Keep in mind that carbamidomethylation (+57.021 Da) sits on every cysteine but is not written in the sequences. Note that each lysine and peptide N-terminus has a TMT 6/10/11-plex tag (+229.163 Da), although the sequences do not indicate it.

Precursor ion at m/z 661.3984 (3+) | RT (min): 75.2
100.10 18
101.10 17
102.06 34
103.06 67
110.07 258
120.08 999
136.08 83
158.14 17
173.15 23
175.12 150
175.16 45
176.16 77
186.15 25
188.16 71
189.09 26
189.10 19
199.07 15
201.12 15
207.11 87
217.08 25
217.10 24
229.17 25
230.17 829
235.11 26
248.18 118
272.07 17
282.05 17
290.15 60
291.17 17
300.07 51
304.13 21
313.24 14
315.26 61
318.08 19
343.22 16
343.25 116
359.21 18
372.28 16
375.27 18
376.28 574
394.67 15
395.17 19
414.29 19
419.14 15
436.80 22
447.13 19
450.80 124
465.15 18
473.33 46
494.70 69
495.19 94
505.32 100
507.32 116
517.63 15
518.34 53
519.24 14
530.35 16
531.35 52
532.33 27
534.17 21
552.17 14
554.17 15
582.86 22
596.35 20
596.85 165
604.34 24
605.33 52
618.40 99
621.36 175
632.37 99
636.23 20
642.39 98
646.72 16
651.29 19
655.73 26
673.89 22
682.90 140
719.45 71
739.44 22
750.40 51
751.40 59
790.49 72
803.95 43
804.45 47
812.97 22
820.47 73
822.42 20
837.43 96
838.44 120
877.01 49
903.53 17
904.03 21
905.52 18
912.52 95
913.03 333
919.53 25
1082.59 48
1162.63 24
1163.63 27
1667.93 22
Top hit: LAKEYEATLEK
Confidence in the match: high
Next best: n/a
Chemical formula: C82[13C]12H155N16[15N]3O26; Explained intensity: 39%; Bonds covered: 9 of 10; Organism: Felis catus; Order not shown by the fragments: K3-E4
Peak annotations:
  102.06 immonium E
  136.08 immonium Y
  230.17 whole tag
  315.26 a1
  343.25 b1
  376.28 y1
  414.29 b2
  450.80 b4++
  505.32 y2
  532.33 b5++
  596.85 b6++
  618.40 y3
  632.37 b7++
  673.89 b8-H2O++
  682.90 b8++
  719.45 y4
  739.44 b9++
  790.49 y5
  803.95 b10++
  804.45 b10++ M+1
  820.47 y10++
  919.53 y6
  1082.59 y7

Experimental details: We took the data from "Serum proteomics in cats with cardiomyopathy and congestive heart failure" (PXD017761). Sampled organism(s): Felis catus. Experimental condition: material: serum. The peptides result from digestion with trypsin. Which instrument? Q Exactive.